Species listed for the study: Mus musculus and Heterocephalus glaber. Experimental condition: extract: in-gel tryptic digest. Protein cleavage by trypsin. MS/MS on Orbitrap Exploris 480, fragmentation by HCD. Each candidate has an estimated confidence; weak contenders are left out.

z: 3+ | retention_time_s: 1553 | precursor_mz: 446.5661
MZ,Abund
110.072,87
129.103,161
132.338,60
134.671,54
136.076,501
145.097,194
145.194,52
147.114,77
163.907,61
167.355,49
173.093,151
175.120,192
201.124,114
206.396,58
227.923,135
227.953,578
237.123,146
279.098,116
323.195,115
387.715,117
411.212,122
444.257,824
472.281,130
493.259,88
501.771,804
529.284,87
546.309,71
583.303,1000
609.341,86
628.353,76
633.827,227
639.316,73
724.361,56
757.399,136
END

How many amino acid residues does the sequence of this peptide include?
11 amino acid residues.

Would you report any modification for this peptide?
No, there is none to report.

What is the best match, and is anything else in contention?
ATYDIEVNTRR
Reliability: 99%

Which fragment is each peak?
175.120 -> y1, 546.309 -> y4, 323.195 -> y5^2, 387.715 -> y6^2, 444.257 -> y7^2, 501.771 -> y8^2, 583.303 -> y9^2, 633.827 -> y10^2, 173.093 -> b2, 529.284 -> y4-17, 628.353 -> y5-17, 757.399 -> y6-17, 493.259 -> y8-17^2, 145.097 -> a2, 279.098 -> int YD, 136.076 -> Imm-Y

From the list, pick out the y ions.
y1, y4, y5, y6, y7, y8, y9 and y10.